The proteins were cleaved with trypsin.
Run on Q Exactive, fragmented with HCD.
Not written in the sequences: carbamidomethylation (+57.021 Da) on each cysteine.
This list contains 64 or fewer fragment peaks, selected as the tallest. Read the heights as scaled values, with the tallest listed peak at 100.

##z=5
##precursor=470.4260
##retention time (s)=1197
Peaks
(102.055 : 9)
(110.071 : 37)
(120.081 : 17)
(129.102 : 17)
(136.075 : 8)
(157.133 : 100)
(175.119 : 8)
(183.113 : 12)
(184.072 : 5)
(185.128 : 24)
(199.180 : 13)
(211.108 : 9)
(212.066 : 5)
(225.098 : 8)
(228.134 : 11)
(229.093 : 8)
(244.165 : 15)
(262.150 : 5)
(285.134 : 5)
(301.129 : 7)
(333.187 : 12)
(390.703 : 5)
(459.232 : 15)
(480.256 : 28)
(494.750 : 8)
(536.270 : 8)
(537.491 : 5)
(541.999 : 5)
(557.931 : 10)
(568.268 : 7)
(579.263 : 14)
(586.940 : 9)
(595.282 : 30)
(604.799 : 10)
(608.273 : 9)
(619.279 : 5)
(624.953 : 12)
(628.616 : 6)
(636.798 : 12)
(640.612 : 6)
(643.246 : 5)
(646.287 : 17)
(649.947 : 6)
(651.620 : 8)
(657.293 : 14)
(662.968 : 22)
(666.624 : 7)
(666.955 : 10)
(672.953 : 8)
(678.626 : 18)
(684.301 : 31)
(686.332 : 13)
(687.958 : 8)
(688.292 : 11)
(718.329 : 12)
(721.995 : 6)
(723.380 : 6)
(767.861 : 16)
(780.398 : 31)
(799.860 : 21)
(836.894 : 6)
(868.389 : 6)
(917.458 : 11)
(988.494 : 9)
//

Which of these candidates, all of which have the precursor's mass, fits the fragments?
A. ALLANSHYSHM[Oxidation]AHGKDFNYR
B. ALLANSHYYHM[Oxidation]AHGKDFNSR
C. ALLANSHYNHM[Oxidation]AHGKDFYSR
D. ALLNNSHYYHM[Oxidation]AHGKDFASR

D - ALLNNSHYYHM[Oxidation]AHGKDFASR.

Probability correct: 99%
Assignments: [(110.071, "imm(H)"), (120.081, "imm(F)"), (136.075, "imm(Y)"), (157.133, "a2+"), (175.119, "y1+"), (185.128, "b2+"), (225.098, "internal SH"), (228.134, "internal LN"), (229.093, "internal NN"), (262.150, "y2+"), (301.129, "internal HY"), (333.187, "y3+"), (390.703, "y7++"), (459.232, "y8++"), (480.256, "y4+"), (494.750, "y9++"), (536.270, "y10-CH4SO++"), (568.268, "y10++"), (579.263, "y14+++"), (595.282, "y5+"), (604.799, "y11-CH4SO++"), (608.273, "y15+++"), (636.798, "y11++"), (646.287, "y16+++"), (684.301, "y17+++"), (686.332, "y12-CH4SO++"), (718.329, "y12++"), (721.995, "y18+++"), (723.380, "y6+"), (767.861, "y13-CH4SO++"), (780.398, "y7+"), (799.860, "y13++"), (868.389, "y14++"), (917.458, "y8+"), (988.494, "y9+")]